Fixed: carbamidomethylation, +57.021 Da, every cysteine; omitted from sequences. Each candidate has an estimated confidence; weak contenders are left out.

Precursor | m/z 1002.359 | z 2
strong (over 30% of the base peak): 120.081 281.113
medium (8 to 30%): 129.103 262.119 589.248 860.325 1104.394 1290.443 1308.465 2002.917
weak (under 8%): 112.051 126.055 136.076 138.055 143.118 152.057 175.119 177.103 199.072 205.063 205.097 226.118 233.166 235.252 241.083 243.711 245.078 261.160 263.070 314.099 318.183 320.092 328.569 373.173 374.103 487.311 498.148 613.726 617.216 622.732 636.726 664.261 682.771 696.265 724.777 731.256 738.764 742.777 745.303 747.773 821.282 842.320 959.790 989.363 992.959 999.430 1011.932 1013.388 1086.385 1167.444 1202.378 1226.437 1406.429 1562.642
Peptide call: KEDSESS[+79.9663]DEDM[+15.9949]GFGLFD [about even] or KEDSES[+79.9663]SDEDM[+15.9949]GFGLFD [about even]
Protein: Large ribosomal subunit protein P2 (A0A913Y944)
Protein positions: 97-113
Organism: Exaiptasia diaphana
Neutral mass: 2002.703 Da
Ion assignments (top candidate): 120.081 (imm. F); 177.103 (internal-GF-CO); 205.063 (internal-M[+15.9949]G); 205.097 (internal-GF); 233.166 (internal-LF-CO); 245.078 (internal-ED); 261.160 (internal-LF); 262.119 (internal-GFG); 263.070 (internal-DM[+15.9949]); 281.113 (y(2)); 318.183 (internal-FGL); 320.092 (internal-DM[+15.9949]G); 373.173 (b(3)); 589.248 (b(5)); 745.303 (b(7)-H3PO4); 860.325 (b(8)-H3PO4); 1104.394 (b(10)-H3PO4); 1202.378 (b(10)); 1308.465 (b(12)-H3PO4); 1406.429 (b(12))

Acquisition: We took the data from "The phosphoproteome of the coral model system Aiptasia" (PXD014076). The sample was taken from Exaiptasia diaphana. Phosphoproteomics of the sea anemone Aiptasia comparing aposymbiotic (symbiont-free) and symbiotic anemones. Sample details: material: whole anemones; extract: TiO2 phosphopeptide enrichment after high pH fractionation. Digestion: trypsin. Fragments with a clear isotope pattern were recalculated as singly charged ions.